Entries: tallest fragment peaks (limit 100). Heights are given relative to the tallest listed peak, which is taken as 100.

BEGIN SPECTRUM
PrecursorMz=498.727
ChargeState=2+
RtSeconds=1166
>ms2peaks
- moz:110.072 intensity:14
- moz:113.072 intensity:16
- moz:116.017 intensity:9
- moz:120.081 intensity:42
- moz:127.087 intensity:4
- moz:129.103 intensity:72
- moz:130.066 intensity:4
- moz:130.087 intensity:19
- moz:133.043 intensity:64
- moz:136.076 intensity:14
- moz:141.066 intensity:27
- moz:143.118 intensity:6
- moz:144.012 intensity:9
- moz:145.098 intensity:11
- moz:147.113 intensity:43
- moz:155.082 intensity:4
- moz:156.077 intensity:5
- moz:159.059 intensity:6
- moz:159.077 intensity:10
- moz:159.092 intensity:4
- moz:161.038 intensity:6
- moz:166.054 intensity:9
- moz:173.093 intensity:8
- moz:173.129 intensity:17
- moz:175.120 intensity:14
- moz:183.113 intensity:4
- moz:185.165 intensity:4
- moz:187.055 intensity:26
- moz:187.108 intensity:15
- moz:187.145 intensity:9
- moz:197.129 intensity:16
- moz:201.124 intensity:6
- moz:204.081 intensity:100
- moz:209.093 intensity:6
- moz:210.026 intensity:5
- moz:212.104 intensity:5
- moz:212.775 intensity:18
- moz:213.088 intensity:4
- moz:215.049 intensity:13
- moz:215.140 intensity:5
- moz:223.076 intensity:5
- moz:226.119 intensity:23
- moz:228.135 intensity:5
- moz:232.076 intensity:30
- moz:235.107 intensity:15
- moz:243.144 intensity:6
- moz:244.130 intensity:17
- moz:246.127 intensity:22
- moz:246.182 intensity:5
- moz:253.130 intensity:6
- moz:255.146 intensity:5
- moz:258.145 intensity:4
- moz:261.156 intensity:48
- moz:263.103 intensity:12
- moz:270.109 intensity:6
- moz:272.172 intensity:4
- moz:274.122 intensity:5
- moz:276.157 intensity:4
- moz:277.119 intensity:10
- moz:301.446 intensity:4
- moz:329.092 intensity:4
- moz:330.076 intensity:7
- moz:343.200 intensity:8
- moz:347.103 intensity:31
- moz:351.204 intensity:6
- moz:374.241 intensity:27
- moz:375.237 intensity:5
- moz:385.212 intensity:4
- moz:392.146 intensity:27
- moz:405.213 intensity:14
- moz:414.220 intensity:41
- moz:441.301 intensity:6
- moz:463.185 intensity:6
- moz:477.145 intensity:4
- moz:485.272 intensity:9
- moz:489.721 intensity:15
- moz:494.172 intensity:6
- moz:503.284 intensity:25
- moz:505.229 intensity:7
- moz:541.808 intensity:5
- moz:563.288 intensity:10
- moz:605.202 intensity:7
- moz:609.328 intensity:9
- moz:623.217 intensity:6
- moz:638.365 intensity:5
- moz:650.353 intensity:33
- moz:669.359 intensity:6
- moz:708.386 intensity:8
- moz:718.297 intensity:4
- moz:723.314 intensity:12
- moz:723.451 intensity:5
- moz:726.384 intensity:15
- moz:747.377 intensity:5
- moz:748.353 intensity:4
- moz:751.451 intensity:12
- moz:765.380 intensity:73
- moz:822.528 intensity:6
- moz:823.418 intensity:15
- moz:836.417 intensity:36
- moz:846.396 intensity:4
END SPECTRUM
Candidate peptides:
#1 C[Carbamidomethyl]ADFELNK (0.99)
Modifications: carbamidomethylation on C1
Chemical formula: C42H65N11O15S
Calculated monoisotopic mass: 995.4382 Da
Share of listed intensity explained: 56%
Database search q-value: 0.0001
Protein's organism: Danio rerio
Measured neutral mass: 995.439 Da
Explained peaks: a2+ (204.081), y6+ (765.380), y1-H2O+ (129.103), a1+ (133.043), y2+ (261.156), y1+ (147.113), imm. F (120.081), y7+ (836.417), y5+ (650.353), b3+ (347.103), b2+ (232.076), y3+ (374.241), internal DFE (392.146), y4+ (503.284), y1-NH3+ (130.087), y2-NH3+ (244.130), precursor-H2O++ (489.721), internal DF-CO (235.107), internal DF (263.103), internal FE (277.119), y4-H2O+ (485.272), b5-H2O+ (605.202), internal DFEL (505.229), internal ADFE (463.185), y2-H2O+ (243.144), b4+ (494.172), b5+ (623.217), internal LN (228.135), y6-NH3+ (748.353), b3-H2O+ (329.092)

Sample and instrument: Species: Danio rerio. Recorded for this sample: material: gastrointestinal tract. Proteolytic enzyme: trypsin. MS2 spectra: HCD, acquired on Q Exactive HF.